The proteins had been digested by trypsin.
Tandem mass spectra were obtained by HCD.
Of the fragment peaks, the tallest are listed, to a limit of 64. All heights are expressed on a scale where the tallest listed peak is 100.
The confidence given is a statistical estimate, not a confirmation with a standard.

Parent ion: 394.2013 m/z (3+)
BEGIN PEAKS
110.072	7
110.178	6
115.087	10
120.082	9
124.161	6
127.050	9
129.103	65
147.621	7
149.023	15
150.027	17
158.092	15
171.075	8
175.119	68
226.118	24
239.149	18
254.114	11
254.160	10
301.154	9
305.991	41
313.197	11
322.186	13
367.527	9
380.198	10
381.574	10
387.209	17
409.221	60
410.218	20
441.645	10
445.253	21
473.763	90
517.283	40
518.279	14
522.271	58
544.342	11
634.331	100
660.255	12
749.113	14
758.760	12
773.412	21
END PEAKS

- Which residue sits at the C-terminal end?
  Residue: arginine (R).

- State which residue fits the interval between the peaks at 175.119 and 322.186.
  The observed gap, 147.067, agrees with the residue mass of phenylalanine (F), 147.068.

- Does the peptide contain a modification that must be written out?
  Yes, it bears oxidation on M1.

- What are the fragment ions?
  - 175.119: y1 +R
- 322.186: y2 +F
- 409.221: y3 +S
- 634.331: y5 +PQ
- 445.253: y7++ +VR
- 473.763: y8++ +G
- 517.283: y9++ +S
- 158.092: y1-NH3
- 773.412: y6-NH3
- 387.209: y6-NH3++
- 171.075: b2-CH4SO
- 226.118: int. PQ
- 254.160: int. RP
- 313.197: int. GVR
- 120.082: imm(F)

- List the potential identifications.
  M(ox)SGVRPQSFR - very strong

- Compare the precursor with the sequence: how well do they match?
  Theoretical m/z = 394.2012, thus error = +0.2 ppm.

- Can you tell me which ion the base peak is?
  m/z 634.331 is labelled y5, which refers to the last 5 residues (PQSFR), charge 1+.

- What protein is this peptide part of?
  Prolyl 3-hydroxylase 3 (P3H3, Q8IVL6), residues 200 to 209.